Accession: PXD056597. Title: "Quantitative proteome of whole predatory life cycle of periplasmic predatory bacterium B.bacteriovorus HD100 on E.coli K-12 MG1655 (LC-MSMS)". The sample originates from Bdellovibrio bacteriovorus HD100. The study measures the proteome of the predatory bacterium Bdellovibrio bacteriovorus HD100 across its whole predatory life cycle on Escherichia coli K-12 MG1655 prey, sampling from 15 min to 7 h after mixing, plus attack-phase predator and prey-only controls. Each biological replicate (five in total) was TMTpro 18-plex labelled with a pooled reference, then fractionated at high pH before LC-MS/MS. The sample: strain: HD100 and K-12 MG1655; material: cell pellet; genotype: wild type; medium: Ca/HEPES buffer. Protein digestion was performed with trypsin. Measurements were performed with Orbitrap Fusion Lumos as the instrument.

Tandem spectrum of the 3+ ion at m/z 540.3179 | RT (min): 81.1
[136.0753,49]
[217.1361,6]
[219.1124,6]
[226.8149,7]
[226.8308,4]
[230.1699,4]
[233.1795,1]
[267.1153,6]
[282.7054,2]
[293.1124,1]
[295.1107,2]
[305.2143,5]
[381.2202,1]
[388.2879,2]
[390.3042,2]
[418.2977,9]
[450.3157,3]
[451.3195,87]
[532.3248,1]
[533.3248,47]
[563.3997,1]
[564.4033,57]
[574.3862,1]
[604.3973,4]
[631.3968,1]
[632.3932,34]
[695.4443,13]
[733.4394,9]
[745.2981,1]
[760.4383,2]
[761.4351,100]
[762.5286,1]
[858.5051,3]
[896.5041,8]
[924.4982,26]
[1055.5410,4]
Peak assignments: 451.3195 -> y1, 564.4033 -> y2, 282.7054 -> y2^2+, 695.4443 -> y3, 858.5051 -> y4, 418.2977 -> b1, 533.3248 -> b2, 632.3932 -> b3, 761.4351 -> b4, 924.4982 -> b5, 1055.5410 -> b6, 390.3042 -> a1, 604.3973 -> a3, 733.4394 -> a4, 896.5041 -> a5, 267.1153 -> internal-YM-28, 293.1124 -> internal-EY, 295.1107 -> internal-YM, 136.0753 -> Imm-Y, 305.2143 -> tag ion
Match: (tmtpro)-LDVEYMIK(tmtpro)
Confidence: near certain, 99%
Molecular formula: C62[13C]14H125N11[15N]4O20S
Monoisotopic mass: 1617.9297 Da
Bonds covered: 7 of 7
Source protein: Protein translocase subunit SecA (secA, Q6MR29)
Taxon: Bdellovibrio bacteriovorus
Precursor neutral mass: 1617.932 Da